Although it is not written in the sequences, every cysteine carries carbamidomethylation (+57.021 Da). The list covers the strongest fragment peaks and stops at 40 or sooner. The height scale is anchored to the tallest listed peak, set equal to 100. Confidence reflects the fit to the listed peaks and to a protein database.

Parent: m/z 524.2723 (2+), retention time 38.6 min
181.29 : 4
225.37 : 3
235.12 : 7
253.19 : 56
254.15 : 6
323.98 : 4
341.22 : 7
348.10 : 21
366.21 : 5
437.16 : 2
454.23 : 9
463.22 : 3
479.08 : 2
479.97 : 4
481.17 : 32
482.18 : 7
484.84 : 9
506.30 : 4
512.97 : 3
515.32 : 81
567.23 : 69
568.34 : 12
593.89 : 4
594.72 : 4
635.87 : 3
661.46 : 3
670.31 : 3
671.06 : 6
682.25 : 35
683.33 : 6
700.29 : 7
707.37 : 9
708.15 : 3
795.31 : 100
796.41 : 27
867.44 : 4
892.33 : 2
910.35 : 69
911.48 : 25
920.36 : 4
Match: HDLDLICR(+6) (99%)
PTMs: a heavy SILAC label on R8 | Chemical formula: C37[13C]6H72N14O14S | Monoisotopic mass: 1046.5274 Da | Precursor error: +2.5 ppm | Share of listed intensity explained: 89% | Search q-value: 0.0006 | Observed mass: 1046.530 Da
Fragment matches: 181.29 is y1; 235.12 is b2-H2O; 253.19 is b2; 341.22 is y2; 348.10 is b3-H2O; 366.21 is b3; 437.16 is y3-NH3; 454.23 is y3; 463.22 is b4-H2O; 481.17 is b4; 482.18 is b4 13C; 515.32 is precursor-H2O++; 567.23 is y4; 568.34 is y4 13C; 682.25 is y5; 683.33 is y5 13C; 707.37 is b6; 795.31 is y6; 796.41 is y6 13C; 867.44 is b7; 892.33 is y7-H2O; 910.35 is y7; 911.48 is y7 13C

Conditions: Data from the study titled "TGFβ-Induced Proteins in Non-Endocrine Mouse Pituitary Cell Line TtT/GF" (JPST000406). Sample origin: Mus musculus. The digestion used trypsin. The experiment used LTQ Orbitrap as its mass spectrometer. Fragment m/z values are accurate only to about 0.5.